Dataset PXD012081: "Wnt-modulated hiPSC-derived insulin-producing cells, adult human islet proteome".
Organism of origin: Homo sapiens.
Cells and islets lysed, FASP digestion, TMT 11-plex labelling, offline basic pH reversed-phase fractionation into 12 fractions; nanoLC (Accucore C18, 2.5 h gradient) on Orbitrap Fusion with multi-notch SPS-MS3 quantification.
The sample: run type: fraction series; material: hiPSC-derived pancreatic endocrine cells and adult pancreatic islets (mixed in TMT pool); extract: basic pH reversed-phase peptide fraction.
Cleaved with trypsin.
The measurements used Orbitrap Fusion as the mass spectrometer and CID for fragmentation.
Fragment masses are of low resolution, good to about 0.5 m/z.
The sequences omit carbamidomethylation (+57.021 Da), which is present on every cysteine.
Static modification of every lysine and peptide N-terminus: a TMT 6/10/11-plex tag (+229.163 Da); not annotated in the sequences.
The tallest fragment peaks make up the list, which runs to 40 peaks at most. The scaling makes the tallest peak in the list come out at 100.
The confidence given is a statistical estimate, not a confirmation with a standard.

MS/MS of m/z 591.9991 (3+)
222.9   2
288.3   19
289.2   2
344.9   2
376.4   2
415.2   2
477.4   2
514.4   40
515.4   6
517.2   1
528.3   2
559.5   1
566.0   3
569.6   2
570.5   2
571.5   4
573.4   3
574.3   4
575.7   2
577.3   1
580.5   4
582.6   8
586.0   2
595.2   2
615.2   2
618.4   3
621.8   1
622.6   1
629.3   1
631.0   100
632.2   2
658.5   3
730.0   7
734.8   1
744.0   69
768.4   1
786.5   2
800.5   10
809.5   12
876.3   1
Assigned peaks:
288.3: y2+
514.4: y4+
515.4: y4+ isotope
528.3: b3+
571.5: y9-H2O++
573.4: b8++
580.5: y9++
631.0: b9++
744.0: b11++
800.5: b12++
Assignment: GQLSFNLRDPELR
Certainty: very strong, 99%
Modifications: only the fixed ones; Chemical formula: C75[13C]4H129N22[15N]O23; Theoretical neutral mass: 1772.9736 Da; Matched intensity: 76%; Bond coverage: 6 of 12; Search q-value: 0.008; Observed mass: 1772.975 Da